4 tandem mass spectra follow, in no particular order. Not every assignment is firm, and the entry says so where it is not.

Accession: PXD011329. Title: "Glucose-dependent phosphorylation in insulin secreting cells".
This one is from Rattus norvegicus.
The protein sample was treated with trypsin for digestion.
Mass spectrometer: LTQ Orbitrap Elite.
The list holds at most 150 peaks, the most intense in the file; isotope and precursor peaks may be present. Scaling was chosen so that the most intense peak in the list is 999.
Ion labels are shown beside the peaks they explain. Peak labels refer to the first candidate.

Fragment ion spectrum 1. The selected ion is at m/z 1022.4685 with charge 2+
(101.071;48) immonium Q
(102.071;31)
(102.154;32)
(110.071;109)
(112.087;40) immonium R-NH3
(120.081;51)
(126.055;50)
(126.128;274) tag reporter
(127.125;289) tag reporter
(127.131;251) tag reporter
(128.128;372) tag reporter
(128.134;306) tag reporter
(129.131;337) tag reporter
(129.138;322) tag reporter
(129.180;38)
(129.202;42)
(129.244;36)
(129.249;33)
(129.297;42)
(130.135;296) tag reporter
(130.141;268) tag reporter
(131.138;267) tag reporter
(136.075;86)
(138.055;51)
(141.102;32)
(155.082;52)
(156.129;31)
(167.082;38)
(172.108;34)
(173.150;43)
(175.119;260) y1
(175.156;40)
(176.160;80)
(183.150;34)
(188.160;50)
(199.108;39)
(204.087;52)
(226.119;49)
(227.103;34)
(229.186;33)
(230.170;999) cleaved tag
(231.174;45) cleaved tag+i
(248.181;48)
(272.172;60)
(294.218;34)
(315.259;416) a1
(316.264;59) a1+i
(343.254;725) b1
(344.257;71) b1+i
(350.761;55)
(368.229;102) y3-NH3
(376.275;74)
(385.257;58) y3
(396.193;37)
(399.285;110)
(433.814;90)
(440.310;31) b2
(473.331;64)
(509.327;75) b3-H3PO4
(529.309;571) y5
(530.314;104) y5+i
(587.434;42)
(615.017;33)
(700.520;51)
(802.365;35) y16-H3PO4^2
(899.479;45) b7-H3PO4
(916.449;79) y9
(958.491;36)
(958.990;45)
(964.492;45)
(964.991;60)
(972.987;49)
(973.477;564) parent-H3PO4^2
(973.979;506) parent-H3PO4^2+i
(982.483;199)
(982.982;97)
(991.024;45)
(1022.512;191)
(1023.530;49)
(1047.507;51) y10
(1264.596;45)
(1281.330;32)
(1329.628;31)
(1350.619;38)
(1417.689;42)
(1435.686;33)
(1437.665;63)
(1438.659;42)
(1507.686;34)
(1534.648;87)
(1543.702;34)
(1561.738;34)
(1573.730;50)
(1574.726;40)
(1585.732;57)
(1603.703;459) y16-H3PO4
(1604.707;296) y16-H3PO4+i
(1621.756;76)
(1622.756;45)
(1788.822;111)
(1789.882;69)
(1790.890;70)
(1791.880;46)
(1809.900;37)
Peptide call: (+229.16)-LPS(+79.97)SSSEMGSQDGSPLR
Assignment confidence: 0.65
Other possibilities: (+229.16)-LPSS(+79.97)SSEMGSQDGSPLR (prob. 0.25); (+229.16)-LPSSS(+79.97)SEMGSQDGSPLR (prob. 0.05); (+229.16)-LPSSSS(+79.97)EMGSQDGSPLR (prob. 0.05)
These differ only in where the modification sits.
Protein: Glutathione hydrolase 7 (Ggt7, Q99MZ4); Observed mass: 2042.922 Da

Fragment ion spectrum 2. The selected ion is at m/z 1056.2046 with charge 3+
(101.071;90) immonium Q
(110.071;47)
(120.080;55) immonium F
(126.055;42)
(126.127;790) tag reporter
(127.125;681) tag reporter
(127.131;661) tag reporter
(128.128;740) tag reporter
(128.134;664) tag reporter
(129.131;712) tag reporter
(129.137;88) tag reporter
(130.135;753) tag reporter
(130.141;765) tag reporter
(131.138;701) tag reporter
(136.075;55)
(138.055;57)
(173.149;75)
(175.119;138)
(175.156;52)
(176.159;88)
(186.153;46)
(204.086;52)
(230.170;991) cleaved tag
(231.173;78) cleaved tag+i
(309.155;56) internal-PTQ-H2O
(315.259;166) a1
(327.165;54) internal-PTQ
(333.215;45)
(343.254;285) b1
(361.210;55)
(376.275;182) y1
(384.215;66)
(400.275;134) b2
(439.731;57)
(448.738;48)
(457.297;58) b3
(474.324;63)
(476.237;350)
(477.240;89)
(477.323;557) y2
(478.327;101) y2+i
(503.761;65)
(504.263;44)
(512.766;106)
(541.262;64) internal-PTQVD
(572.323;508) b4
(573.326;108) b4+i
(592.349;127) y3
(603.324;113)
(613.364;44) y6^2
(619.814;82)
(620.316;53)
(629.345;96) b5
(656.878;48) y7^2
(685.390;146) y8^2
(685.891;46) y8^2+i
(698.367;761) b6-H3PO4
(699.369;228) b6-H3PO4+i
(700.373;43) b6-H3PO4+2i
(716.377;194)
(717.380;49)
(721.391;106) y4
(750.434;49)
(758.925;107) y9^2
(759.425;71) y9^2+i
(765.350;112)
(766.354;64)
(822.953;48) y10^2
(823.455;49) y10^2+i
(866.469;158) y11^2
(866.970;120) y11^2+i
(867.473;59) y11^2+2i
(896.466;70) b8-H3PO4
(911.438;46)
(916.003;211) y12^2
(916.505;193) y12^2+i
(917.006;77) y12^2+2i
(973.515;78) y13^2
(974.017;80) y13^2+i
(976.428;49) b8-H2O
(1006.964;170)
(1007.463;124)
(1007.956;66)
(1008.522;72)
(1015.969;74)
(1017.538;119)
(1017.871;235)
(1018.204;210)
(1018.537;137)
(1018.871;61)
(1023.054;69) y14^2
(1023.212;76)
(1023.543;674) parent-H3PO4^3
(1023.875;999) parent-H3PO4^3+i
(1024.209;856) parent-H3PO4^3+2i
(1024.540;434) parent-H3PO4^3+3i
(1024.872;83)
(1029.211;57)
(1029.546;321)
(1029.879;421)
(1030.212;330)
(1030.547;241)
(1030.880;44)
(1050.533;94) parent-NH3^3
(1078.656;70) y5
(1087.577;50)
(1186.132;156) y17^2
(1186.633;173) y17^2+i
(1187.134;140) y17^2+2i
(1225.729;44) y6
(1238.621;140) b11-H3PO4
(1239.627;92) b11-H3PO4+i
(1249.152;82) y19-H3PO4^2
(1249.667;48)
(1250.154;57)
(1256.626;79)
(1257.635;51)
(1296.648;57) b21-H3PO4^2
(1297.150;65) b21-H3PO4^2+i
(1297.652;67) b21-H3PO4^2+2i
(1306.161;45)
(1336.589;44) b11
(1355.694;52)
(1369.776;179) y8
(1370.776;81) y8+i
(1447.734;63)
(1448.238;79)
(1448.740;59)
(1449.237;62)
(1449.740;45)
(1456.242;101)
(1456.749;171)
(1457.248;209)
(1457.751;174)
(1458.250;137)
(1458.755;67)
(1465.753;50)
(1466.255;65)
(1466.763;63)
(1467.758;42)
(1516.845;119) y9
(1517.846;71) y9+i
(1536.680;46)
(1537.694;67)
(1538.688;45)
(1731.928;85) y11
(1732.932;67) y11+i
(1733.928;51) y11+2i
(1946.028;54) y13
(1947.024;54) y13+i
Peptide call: (+229.16)-LGGDGS(+79.97)PTQVDVSQFGSFK(+229.16)EDTK(+229.16)
Assignment confidence: 0.90
Other possibilities: (+229.16)-LGGDGSPT(+79.97)QVDVSQFGSFK(+229.16)EDTK(+229.16) (prob. 0.10)
These differ only in where the modification sits.
Formula: C127[13C]12H220N30[15N]3O48P; Precursor error: +2.5 ppm; Share of listed intensity explained: 72%; Backbone bonds with an ion: 20 of 22; Protein: Microtubule-associated protein 1B (Map1b, P15205); Observed mass: 3165.592 Da; Stretches of unproven order: P7-Q9

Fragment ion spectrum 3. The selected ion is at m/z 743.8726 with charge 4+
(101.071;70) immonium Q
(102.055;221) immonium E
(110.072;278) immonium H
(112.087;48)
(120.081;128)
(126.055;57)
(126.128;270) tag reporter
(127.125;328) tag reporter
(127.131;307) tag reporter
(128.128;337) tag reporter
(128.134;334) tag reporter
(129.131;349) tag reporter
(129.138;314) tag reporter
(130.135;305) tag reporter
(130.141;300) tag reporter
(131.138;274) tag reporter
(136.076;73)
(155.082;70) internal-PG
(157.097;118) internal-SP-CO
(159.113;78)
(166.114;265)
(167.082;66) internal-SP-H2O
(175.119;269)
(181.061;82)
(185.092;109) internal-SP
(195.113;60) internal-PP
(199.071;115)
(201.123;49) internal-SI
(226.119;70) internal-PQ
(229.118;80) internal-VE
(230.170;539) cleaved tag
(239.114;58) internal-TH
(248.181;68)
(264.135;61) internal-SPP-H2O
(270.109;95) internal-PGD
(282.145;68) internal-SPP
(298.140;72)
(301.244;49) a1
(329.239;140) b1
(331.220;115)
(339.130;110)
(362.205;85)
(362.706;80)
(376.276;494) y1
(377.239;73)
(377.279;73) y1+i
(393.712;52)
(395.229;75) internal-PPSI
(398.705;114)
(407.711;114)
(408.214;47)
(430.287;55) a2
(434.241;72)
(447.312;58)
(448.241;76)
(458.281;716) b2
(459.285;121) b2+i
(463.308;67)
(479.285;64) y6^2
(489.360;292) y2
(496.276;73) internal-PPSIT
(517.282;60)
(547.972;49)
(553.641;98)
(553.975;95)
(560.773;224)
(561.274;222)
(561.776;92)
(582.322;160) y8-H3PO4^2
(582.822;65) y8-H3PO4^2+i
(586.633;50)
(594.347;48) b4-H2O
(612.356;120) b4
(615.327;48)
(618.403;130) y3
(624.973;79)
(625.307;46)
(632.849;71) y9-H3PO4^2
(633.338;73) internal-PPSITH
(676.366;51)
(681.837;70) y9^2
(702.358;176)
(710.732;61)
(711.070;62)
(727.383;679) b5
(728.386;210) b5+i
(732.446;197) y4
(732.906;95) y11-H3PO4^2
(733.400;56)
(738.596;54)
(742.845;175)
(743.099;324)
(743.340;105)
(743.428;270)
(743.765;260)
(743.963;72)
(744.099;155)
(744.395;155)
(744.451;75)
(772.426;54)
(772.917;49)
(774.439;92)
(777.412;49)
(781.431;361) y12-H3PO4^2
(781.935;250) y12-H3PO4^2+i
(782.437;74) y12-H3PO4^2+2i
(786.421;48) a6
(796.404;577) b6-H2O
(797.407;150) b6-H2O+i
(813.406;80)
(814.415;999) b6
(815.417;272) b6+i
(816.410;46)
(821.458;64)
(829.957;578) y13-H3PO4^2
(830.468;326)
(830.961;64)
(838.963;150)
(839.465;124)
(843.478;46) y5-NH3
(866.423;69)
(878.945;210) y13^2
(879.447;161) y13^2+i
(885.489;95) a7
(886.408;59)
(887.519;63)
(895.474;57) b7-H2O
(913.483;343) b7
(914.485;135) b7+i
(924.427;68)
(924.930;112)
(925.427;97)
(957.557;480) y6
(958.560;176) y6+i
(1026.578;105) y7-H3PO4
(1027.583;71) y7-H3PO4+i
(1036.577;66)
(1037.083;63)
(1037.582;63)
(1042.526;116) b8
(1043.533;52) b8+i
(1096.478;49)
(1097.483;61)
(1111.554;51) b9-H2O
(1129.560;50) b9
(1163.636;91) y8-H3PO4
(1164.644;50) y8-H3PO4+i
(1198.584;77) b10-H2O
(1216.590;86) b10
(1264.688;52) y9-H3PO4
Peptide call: (+229.16)-VEPGDSVESSPPSITHS(+79.97)PQNELK(+229.16)
Assignment confidence: 0.99
Formula: C119[13C]8H205N30[15N]2O47P; Precursor error: +1.1 ppm; Share of listed intensity explained: 67%; Backbone bonds with an ion: 15 of 22; Protein: Zinc finger protein 800 (Zfp800, A0A0G2JY61); Observed mass: 2971.461 Da; Stretches of unproven order: P3-G4, P11-I14, T15-S17, P18-Q19

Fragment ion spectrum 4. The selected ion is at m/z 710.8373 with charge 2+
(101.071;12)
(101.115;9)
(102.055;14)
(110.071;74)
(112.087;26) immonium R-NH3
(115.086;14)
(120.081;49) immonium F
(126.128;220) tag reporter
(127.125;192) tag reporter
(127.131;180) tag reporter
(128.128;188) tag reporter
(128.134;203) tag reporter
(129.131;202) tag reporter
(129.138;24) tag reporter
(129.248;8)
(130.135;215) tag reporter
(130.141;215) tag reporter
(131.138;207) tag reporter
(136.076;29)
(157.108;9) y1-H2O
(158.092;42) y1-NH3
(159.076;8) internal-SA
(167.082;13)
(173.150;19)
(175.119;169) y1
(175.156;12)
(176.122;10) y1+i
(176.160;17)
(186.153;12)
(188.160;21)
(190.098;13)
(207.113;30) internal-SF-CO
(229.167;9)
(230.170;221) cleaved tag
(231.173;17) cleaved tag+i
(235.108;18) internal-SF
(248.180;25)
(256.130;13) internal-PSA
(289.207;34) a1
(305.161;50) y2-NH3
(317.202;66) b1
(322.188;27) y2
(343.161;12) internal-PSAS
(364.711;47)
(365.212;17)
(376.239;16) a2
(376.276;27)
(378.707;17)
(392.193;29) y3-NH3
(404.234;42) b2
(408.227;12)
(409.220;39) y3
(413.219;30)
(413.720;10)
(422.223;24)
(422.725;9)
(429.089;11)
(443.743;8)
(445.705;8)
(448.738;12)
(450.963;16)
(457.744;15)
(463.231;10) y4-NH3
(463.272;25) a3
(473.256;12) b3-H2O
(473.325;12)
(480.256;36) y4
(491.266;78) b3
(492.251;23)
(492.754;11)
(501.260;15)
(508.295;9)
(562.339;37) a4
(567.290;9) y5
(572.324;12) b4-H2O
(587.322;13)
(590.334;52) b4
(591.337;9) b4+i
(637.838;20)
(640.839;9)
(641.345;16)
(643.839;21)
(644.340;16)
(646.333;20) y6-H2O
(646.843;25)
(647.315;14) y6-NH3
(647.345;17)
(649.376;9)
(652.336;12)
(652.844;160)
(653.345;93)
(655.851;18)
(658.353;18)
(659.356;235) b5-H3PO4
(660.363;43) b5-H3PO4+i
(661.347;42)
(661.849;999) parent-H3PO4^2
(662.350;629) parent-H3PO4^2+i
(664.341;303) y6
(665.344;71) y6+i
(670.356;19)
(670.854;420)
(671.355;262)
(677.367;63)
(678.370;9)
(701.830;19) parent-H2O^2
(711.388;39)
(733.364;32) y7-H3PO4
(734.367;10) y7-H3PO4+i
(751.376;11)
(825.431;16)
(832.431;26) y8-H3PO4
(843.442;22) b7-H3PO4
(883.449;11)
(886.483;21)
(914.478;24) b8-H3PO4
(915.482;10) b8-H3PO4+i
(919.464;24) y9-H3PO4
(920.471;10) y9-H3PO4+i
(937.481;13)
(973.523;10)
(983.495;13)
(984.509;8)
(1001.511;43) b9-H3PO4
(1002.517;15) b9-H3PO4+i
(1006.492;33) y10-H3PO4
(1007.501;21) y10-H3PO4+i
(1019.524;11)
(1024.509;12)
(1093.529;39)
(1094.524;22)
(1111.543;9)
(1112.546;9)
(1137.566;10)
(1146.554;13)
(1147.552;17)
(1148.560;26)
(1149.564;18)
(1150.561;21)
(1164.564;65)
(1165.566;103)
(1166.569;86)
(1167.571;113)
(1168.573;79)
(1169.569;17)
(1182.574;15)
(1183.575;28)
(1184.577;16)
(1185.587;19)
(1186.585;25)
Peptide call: (+229.16)-SSSVS(+79.97)PSASFR
Assignment confidence: 0.99
Formula: C54[13C]4H95N15[15N]O23P; Precursor error: +0.2 ppm; Share of listed intensity explained: 67%; Backbone bonds with an ion: 10 of 10; Protein: Transducin-like enhancer protein 4 (Tle4, Q07141); Observed mass: 1419.660 Da; Stretches of unproven order: none